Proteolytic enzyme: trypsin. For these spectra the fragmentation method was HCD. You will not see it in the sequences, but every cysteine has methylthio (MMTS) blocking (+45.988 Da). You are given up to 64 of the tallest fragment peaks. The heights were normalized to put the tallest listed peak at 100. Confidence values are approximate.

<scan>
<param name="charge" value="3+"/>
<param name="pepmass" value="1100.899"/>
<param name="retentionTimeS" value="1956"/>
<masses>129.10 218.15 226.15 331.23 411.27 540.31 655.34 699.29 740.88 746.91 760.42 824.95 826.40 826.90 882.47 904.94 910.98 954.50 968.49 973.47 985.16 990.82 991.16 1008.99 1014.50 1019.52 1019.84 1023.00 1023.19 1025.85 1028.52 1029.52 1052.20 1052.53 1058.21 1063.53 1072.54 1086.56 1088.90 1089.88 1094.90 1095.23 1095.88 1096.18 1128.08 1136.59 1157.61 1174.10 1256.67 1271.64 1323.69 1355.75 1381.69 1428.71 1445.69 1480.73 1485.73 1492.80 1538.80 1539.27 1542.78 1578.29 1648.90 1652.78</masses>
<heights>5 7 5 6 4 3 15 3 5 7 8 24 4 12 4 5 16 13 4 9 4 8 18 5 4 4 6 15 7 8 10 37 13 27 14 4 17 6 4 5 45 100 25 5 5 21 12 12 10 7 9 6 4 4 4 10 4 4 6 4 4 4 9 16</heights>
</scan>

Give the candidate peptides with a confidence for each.
KPGKEDGNKPGKEDGN(+0.98)GVHVVKPGDTVNDIAK
Confidence in the match: secure

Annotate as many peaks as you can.
129.10 (y(1)-H2O) | 218.15 (y(2)) | 226.15 (b(2)) | 331.23 (y(3)) | 411.27 (b(4)) | 540.31 (b(5)) | 655.34 (b(6)) | 740.88 (b(14)^2) | 746.91 (y(14)^2) | 760.42 (y(7)) | 824.95 (y(16)^2) | 826.40 (b(8)) | 826.90 (b(16)^2) | 882.47 (y(17)^2) | 904.94 (b(18)^2) | 910.98 (y(18)^2) | 954.50 (b(9)) | 968.49 (y(19)^2) | 973.47 (b(19)^2) | 1014.50 (b(20)-NH3^2) | 1023.00 (b(20)^2) | 1025.85 (y(30)^3) | 1029.52 (y(10)) | 1063.53 (b(21)-H2O^2) | 1072.54 (b(21)^2) | 1094.90 (prec-H2O^3) | 1095.23 (prec-NH3^3) | 1128.08 (b(22)-NH3^2) | 1136.59 (b(22)^2) | 1157.61 (y(11)) | 1174.10 (y(23)^2) | 1256.67 (y(12)) | 1323.69 (y(26)^2) | 1355.75 (y(13)) | 1445.69 (y(28)^2) | 1480.73 (b(14)) | 1485.73 (b(29)^2) | 1492.80 (y(14)) | 1578.29 (y(31)-NH3^2) | 1648.90 (y(16)) | 1652.78 (b(16))